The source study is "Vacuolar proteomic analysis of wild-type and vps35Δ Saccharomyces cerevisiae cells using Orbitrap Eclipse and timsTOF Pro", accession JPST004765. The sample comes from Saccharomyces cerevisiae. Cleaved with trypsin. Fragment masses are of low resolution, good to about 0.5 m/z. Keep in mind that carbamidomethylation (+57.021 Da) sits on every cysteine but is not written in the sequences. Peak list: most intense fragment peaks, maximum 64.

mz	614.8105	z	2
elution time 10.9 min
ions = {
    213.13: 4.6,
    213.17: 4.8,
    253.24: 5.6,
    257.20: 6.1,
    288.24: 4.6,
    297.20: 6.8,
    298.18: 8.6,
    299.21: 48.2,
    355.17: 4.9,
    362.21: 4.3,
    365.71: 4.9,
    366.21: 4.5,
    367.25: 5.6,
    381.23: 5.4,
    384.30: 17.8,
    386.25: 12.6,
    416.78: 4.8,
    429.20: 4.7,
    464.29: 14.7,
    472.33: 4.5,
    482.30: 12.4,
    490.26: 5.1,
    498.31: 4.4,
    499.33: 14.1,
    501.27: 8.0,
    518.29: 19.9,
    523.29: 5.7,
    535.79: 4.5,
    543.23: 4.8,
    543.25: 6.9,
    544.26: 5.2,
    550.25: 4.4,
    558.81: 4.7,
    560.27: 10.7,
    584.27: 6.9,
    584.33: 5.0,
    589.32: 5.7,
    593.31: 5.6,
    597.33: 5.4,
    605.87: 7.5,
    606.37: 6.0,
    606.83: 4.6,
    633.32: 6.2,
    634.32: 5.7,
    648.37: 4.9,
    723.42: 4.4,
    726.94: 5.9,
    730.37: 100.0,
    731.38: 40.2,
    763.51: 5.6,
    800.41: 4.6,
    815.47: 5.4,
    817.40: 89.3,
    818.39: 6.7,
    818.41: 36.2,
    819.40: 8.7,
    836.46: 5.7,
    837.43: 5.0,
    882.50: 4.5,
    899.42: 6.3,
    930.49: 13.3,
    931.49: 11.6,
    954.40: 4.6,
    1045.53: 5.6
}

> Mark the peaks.
518.29 y4, 633.32 y5, 730.37 y6, 365.71 y6(2+), 817.40 y7, 930.49 y8, 299.21 b3, 499.33 b5, 954.40 b9, 257.20 y2-18, 501.27 y4-17, 800.41 y7-17, 482.30 b5-17, 384.30 a4, 605.87 precursor-18(2+), 731.38 y6 M+1, 818.39 y7 M+1

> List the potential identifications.
1. ALNISPDQDQK - 0.99

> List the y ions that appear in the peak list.
y4, y5, y6, y7 and y8.